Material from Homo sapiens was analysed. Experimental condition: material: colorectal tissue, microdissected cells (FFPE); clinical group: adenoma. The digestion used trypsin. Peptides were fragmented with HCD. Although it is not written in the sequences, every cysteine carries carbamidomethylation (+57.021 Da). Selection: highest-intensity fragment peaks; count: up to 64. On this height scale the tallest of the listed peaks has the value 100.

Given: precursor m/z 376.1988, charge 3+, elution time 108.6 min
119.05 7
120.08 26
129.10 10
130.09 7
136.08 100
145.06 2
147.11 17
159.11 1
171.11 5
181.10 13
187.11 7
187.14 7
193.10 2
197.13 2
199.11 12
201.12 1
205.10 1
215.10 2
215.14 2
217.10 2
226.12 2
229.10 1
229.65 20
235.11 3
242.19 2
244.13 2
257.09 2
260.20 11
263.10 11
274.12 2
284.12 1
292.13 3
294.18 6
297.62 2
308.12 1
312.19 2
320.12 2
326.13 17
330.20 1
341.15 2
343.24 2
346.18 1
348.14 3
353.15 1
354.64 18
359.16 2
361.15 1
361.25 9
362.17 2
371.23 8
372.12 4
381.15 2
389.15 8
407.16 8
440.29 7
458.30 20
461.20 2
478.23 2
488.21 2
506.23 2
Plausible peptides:
#1 FDVSGYPTLK (0.50)
#2 FDVSGYPTIK (0.50)
Mass alone cannot separate the I and L versions.
Precursor neutral mass: 1125.575 Da
Interpreted peaks under the best match: 147.11 y1 | 260.20 y2 | 361.25 y3 | 458.30 y4 | 229.65 y4++ | 263.10 b2 | 362.17 b3 | 506.23 b5 | 129.10 y1-H2O | 130.09 y1-NH3 | 242.19 y2-H2O | 343.24 y3-H2O | 440.29 y4-H2O | 488.21 b5-H2O | 235.11 a2 | 478.23 a5 | 145.06 internal-SG | 159.11 internal-VS-CO | 171.11 internal-PT-CO | 181.10 internal-PT-H2O | 187.11 internal-VS | 187.14 internal-TL-CO | 197.13 internal-TL-H2O | 199.11 internal-PT | 215.10 internal-DV | 215.14 internal-TL | 226.12 internal-VSG-H2O | 244.13 internal-VSG | 294.18 internal-PTL-H2O | 308.12 internal-SGY | 312.19 internal-PTL | 359.16 internal-DVSG | 120.08 Imm-F | 136.08 Imm-Y